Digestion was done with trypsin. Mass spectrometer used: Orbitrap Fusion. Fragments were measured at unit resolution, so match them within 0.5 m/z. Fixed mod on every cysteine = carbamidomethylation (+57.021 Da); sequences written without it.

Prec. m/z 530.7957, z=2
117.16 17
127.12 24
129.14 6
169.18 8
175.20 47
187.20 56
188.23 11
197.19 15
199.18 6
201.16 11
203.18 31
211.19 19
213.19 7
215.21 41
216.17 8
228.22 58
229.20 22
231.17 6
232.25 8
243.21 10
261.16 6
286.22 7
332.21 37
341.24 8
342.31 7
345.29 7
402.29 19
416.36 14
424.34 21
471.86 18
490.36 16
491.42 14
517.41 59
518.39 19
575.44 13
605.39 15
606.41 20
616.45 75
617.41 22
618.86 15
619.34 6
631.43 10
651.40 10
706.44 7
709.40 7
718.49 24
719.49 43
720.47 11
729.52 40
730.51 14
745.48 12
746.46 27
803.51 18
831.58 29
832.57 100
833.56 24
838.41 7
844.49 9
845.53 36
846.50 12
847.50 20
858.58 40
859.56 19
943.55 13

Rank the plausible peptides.
AMEIVTAIGR (very strong)

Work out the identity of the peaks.
y(2): 232.25
y(3): 345.29
y(4): 416.36
y(5): 517.41
y(6): 616.45
y(7): 729.52
y(8): 858.58
b(2): 203.18
b(3): 332.21
y(2)-NH3: 215.21
y(1) or a(2): 175.20
y(5) 13C: 518.39
y(6) 13C: 617.41
y(7) 13C: 730.51
y(8) 13C: 859.56

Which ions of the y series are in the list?
y2, y3, y4, y5, y6, y7 and y8.

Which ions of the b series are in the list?
b2 and b3.

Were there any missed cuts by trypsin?
No missed sites.

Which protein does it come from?
KH type 1 domain protein (Nmar_1409, A9A3P3), residues 61 to 70.